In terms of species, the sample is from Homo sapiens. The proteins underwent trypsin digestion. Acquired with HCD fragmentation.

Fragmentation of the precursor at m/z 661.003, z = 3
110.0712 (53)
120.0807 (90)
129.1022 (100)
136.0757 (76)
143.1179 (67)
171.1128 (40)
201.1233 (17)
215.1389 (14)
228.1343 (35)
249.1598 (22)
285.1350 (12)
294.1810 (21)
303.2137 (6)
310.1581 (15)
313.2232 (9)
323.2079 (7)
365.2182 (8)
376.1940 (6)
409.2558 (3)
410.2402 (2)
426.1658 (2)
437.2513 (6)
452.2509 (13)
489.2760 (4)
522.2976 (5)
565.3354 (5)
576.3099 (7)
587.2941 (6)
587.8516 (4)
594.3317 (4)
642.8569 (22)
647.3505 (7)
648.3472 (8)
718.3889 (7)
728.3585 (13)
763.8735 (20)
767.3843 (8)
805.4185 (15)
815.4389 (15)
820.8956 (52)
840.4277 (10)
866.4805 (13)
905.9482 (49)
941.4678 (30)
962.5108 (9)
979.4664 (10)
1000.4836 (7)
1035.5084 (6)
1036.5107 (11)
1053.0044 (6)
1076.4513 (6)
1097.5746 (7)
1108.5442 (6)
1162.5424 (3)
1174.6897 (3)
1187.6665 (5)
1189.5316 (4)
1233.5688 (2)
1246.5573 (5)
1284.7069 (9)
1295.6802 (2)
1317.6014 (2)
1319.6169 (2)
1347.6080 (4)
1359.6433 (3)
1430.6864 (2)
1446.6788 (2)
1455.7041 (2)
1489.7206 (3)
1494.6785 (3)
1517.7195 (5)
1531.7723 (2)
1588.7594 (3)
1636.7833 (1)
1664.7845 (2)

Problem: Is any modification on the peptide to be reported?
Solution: Yes. Modification entry: carbamidomethylation on C7.

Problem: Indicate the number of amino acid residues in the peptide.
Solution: 19 residues in total.

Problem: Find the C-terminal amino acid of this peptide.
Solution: Lysine [K].

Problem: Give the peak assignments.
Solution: 120.08: F immonium, 129.10: y1-18, 143.12: a2, 171.11: b2, 201.12: int. IS, 228.13: b3, 294.18: y2, 323.21: b4-18, 365.22: y3, 437.25: b5-18, 452.25: y4, 565.34: y5, 648.35: y12^2, 728.36: y13^2, 763.87: y14^2, 820.90: y15^2, 905.95: y17^2, 941.47: y18^2, 1035.51: b11-18, 1295.68: y12, 1455.70: y13

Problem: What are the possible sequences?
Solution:
  VAGINAC[Carbamidomethyl]GRGPFSEISAFK: near certain, 99%

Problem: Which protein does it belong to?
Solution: Host cell factor 1 (HCFC1, P51610), residues 1866 to 1884.

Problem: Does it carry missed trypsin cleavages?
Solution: No cut occurred after R9, so the count is 1.